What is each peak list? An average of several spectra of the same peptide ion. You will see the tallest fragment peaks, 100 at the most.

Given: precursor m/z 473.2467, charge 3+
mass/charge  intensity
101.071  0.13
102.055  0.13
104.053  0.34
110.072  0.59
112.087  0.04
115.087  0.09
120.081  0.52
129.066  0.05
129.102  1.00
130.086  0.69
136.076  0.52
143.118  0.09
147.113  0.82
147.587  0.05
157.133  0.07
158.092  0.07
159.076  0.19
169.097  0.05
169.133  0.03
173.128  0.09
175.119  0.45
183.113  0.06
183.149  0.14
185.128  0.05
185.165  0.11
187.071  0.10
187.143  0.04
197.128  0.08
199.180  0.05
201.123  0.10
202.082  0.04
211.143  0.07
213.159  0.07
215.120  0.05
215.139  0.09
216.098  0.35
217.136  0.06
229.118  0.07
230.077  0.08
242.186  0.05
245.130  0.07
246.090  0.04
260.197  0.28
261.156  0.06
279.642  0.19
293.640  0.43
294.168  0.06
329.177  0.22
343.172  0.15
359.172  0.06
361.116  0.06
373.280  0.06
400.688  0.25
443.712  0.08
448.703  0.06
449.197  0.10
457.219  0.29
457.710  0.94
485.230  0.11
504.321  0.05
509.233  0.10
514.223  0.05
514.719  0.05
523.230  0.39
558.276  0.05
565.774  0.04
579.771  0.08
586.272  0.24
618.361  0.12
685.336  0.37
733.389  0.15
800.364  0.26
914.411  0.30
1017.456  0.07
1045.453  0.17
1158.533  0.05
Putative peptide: HRYEVN(deam)NMLLK - 99%
Chemical formula: C62H100N18O18S; Monoisotopic mass: 1416.7184 Da; Matched intensity: 69%
Annotated peaks:
102.055 → imm(E)
104.053 → imm(M)
110.072 → imm(H)
112.087 → imm(R-17)
129.102 → y1-18
130.086 → y1-17
136.076 → imm(Y)
147.113 → y1
147.587 → b2^2
187.143 → y3^2
202.082 → N(deam)N-28 internal
217.136 → ML-28 internal
229.118 → b3^2
230.077 → N(deam)N internal
242.186 → y2-18
245.130 → ML internal
246.090 → NM internal
260.197 → y2
293.640 → b4^2
294.168 → b2
343.172 → b5^2
359.172 → NML internal
361.116 → N(deam)NM internal
373.280 → y3
400.688 → b6^2
448.703 → b7-18^2
449.197 → b7-17^2
457.710 → b7^2
504.321 → y4
514.223 → b8-18^2
514.719 → b8-17^2
523.230 → b8^2
558.276 → a4
579.771 → b9^2
586.272 → b4
618.361 → y5
685.336 → b5
733.389 → y6
800.364 → b6
914.411 → b7
1017.456 → a8
1045.453 → b8
1158.533 → b9

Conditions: Biological source: Escherichia coli. Fragmentation | HCD.